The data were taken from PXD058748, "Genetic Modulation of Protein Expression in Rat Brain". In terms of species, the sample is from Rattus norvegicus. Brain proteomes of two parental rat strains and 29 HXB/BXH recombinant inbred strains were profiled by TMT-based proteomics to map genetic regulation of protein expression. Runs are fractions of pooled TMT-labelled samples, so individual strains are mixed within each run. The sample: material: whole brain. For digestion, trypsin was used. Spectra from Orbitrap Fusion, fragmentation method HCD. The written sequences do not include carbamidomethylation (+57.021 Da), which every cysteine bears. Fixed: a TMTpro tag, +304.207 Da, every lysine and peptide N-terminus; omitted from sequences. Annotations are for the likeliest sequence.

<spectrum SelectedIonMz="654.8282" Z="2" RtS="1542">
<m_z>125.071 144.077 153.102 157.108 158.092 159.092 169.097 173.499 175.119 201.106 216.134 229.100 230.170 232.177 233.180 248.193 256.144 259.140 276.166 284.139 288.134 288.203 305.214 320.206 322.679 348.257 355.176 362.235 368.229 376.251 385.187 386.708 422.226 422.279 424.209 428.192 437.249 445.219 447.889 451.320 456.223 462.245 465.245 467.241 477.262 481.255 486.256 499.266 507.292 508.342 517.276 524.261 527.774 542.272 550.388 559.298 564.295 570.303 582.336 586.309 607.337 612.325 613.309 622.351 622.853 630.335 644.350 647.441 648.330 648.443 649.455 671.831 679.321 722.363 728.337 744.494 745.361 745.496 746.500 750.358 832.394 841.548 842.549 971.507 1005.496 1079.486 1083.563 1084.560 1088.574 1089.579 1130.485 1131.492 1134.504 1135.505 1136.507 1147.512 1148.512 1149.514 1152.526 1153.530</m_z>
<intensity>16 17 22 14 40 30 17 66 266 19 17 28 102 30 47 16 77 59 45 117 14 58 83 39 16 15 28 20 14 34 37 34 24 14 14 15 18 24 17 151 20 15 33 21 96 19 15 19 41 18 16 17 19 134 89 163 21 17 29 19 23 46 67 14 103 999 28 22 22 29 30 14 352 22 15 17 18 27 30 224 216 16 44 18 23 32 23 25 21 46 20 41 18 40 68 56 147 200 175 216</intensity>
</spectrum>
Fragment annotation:
157.108 → y1-H2O
158.092 → y1-NH3
159.092 → immonium W
169.097 → internal AP
175.119 → y1
256.144 → internal PW-CO
259.140 → y2-NH3
276.166 → y2
284.139 → internal PW
288.134 → internal WT
305.214 → tag ion
355.176 → internal APW
362.235 → b1
385.187 → internal PWT
445.219 → y3-NH3
456.223 → internal APWT
462.245 → y3
477.262 → b2
542.272 → y4-NH3
559.298 → y4
564.295 → b3
612.325 → y5-H2O
613.309 → y5-NH3
630.335 → y5
679.321 → b4
722.363 → a5
728.337 → y6-NH3
745.361 → y6
750.358 → b5
832.394 → y7
Sequence: GDSDAPWTR
Assignment confidence: 0.99
Mods: only the fixed ones; Precursor mass error: -0.9 ppm; Protein match: Huntingtin-associated protein 1 (Hap1, P54256); Position in protein: 72-80; Taxon: Rattus norvegicus; Residues the ladder does not order: none